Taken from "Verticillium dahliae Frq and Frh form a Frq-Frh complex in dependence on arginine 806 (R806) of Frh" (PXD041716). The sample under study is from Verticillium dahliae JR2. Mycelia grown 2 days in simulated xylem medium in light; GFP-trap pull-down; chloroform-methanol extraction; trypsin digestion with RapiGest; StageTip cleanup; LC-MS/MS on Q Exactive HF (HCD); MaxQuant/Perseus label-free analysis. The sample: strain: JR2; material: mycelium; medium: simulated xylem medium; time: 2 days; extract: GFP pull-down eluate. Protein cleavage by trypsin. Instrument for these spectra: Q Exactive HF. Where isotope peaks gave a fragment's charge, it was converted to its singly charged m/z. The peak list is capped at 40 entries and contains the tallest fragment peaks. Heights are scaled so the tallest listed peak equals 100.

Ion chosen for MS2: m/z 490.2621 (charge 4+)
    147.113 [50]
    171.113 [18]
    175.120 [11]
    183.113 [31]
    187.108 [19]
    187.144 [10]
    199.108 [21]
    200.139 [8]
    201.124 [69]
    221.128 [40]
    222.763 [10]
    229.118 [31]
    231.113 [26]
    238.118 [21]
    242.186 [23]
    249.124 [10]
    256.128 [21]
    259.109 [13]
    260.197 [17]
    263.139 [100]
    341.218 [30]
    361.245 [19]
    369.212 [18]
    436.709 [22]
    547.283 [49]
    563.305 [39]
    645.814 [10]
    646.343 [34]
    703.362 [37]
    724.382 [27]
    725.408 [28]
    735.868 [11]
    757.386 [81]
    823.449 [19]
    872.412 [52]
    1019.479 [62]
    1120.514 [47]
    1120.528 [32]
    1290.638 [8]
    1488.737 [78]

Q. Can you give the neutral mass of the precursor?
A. Evaluating 4 × (m/z − 1.00728) gives 1957.019 Da.

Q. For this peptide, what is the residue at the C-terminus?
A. Lysine, symbol K.

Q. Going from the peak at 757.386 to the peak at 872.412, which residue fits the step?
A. Difference 115.026, in line with aspartate (D) (residue mass 115.027).

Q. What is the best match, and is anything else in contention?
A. LDLKPTGLTFDGHSDTLK
Confidence: 0.99

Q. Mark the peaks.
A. 147.113 -> y1, 260.197 -> y2, 361.245 -> y3, 563.305 -> y5, 757.386 -> y7, 872.412 -> y8, 436.709 -> y8^2+, 1019.479 -> y9, 1120.528 -> y10, 1290.638 -> y12, 645.814 -> y12^2+, 1488.737 -> y14, 229.118 -> b2, 242.186 -> y2-H2O, 735.868 -> y14-H2O^2+, 201.124 -> a2, 171.113 -> internal GL, 199.108 -> internal PT, 221.128 -> internal TF-CO, 231.113 -> internal TF-H2O, 238.118 -> internal PTG-H2O, 249.124 -> internal TF, 256.128 -> internal PTG, 369.212 -> internal PTGL

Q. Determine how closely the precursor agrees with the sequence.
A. +1.9 ppm, based on a calculated m/z of 490.2612.

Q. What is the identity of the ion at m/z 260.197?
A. For m/z 260.197, the assignment is y2: the last 2 residues (LK), charge 1+.